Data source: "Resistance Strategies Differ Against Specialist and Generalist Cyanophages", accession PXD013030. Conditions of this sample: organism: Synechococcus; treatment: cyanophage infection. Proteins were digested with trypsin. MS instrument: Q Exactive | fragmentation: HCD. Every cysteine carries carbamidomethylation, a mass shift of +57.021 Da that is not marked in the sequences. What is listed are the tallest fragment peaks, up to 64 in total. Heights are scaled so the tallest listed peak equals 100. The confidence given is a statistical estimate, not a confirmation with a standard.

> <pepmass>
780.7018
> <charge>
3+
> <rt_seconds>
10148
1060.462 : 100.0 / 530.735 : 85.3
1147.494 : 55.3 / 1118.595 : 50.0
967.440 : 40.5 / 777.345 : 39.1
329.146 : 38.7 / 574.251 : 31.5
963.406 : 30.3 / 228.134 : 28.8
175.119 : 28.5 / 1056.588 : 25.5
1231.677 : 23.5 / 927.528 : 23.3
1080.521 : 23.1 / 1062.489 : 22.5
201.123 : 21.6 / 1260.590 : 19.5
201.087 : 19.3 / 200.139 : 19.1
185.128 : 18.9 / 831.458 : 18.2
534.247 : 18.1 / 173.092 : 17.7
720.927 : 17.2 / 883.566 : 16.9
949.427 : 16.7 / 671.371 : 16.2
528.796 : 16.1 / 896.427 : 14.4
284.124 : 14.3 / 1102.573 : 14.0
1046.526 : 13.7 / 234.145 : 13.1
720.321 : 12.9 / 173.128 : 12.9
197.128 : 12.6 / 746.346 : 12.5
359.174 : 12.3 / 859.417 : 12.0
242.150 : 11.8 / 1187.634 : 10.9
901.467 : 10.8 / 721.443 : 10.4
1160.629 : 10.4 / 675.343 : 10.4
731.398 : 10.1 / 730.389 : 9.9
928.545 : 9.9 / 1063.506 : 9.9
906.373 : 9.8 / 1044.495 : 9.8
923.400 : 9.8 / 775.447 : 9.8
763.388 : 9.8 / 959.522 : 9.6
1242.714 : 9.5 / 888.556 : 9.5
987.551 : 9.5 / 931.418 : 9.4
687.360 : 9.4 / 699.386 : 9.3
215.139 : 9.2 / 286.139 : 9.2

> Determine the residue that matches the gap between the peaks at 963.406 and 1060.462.
Gap: 97.056 | Match: proline (P) | Residue mass: 97.053

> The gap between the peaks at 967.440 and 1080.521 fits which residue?
The residue mass of leucine or isoleucine (L/I) is 113.084, which matches the gap of 113.081.

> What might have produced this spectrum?
IASSGFSSTEIISPGEGWCAQR [almost certain, 99%]

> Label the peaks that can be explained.
- 173.128: int. IS-CO
- 175.119: y1
- 185.128: b2
- 201.123: int. IS
- 284.124: int. PGE
- 530.735: y9 2+
- 534.247: y4
- 574.251: y10 2+
- 720.321: y5
- 777.345: y6
- 949.427: b10-H2O
- 963.406: y8
- 967.440: b10
- 1060.462: y9
- 1080.521: b11
- 1147.494: y10

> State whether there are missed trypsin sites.
No.

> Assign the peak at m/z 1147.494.
At m/z 1147.494 the ion is y10, which denotes the last 10 residues (SPGEGWCAQR), charge 1+.

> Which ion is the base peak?
m/z 1060.462 is labelled y9, which refers to the last 9 residues (PGEGWCAQR), charge 1+.

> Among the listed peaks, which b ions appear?
b2, b10 and b11.